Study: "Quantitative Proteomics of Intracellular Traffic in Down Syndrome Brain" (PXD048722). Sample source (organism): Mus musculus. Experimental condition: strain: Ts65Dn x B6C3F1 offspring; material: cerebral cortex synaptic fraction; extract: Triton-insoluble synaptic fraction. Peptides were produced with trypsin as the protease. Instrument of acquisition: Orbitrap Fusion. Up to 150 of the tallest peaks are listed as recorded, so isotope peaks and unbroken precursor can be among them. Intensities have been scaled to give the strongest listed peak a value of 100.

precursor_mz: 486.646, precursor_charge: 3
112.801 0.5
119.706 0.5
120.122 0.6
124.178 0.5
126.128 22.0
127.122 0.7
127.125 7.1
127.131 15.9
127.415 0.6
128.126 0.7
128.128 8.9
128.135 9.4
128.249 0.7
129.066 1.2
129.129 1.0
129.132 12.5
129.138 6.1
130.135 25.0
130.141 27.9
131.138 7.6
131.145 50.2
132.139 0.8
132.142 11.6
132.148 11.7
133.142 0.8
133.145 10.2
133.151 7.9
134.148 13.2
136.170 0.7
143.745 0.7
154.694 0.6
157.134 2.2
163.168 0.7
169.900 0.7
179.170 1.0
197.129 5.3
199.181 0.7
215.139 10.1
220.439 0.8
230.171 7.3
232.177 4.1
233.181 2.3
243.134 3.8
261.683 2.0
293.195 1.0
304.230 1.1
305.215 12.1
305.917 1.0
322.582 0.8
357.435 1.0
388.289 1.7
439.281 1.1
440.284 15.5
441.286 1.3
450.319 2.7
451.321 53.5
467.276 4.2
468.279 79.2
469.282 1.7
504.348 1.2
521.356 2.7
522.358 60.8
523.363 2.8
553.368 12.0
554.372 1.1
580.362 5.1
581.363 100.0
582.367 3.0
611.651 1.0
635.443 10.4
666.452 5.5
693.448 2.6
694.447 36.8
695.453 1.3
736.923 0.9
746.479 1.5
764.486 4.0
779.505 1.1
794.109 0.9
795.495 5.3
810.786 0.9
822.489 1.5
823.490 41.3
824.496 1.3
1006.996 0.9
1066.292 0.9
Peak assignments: {"126.128": "reporter ion", "127.122": "reporter ion", "127.125": "reporter ion", "127.131": "reporter ion", "128.126": "reporter ion", "128.128": "reporter ion", "128.135": "reporter ion", "129.129": "reporter ion", "129.132": "reporter ion", "129.138": "reporter ion", "130.135": "reporter ion", "130.141": "reporter ion", "131.138": "reporter ion", "131.145": "reporter ion", "132.139": "reporter ion", "132.142": "reporter ion", "132.148": "reporter ion", "133.142": "reporter ion", "133.145": "reporter ion", "133.151": "reporter ion", "134.148": "reporter ion", "215.139": "int. IE-CO", "243.134": "int. IE", "261.683": "y2++", "293.195": "y5+++", "305.215": "whole tag", "440.284": "a1", "441.286": "a1 M+1", "451.321": "y1", "468.279": "b1", "469.282": "b1 M+1", "504.348": "y2-H2O", "522.358": "y2", "523.363": "y2 M+1", "553.368": "a2", "554.372": "a2 M+1", "581.363": "b2", "582.367": "b2 M+1", "635.443": "y3", "666.452": "a3", "694.447": "b3", "695.453": "b3 M+1", "746.479": "y4-H2O", "764.486": "y4", "795.495": "a4", "823.490": "b4", "824.496": "b4 M+1"}
Peptide matches: {"[TMTpro]-YLIEIAK[TMTpro]": "99%"}
PTMs: a TMTpro tag on the N-terminus and a TMTpro tag on K7
Formula: C57[13C]14H118N10[15N]4O17
Bond coverage: 6 of 6
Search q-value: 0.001
Organism: Mus musculus
Observed mass: 1456.916 Da